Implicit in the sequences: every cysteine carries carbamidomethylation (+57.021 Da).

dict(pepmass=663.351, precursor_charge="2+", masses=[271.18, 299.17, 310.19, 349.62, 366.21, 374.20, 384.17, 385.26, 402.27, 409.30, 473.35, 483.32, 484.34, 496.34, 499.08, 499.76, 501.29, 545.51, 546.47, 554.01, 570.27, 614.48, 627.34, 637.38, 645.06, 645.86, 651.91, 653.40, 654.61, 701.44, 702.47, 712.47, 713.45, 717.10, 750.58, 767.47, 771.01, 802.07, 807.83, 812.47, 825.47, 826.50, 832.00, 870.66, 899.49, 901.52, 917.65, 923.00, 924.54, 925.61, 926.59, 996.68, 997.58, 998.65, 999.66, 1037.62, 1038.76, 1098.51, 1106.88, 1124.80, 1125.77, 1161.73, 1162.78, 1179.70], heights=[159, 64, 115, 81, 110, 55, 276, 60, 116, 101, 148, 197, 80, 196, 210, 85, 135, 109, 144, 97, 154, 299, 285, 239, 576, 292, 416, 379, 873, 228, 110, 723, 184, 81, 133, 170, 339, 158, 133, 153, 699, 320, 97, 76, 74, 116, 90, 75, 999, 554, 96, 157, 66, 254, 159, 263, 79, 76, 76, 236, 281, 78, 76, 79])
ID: SNSIVLSESVYK
Assignment confidence: confident
Other possibilities: none
PTMs: none | Formula: C58H96N14O21 | Calculated mass: 1324.6874 Da | Share of listed intensity explained: 59% | Bond coverage: 10 of 11 | Neutral mass: 1324.687 Da | Stretches of unproven order: S1-N2
Matched peaks:
271.18  b3-H2O+
310.19  y2+
374.20  a4+
384.17  b4-H2O+
402.27  b4+
409.30  y3+
473.35  a5+
483.32  b5-H2O+
496.34  y4+
501.29  b5+
614.48  b6+
654.61  precursor-H2O++
701.44  b7+
702.47  b7+ iso1
712.47  y6+
713.45  y6+ iso1
812.47  b8-H2O+
825.47  y7+
826.50  y7+ iso1
899.49  b9-H2O+
917.65  b9+
924.54  y8+
925.61  y8+ iso1
998.65  b10-H2O+
999.66  b10-H2O+ iso1
1037.62  y9+
1038.76  y9+ iso1
1124.80  y10+
1161.73  b11-H2O+
1179.70  b11+

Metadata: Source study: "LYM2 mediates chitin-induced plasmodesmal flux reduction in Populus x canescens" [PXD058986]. The sample material stems from Populus tremula x Populus alba. Recorded for this sample: strain: INRA 717-1B4; material: leaf; extract: chitin bead affinity pull-down, SDS-PAGE gel slice in-gel tryptic digest. Proteins were digested with trypsin. Instrument: LTQ Orbitrap Velos. Low-resolution MS/MS; allow 0.5 m/z on fragment masses.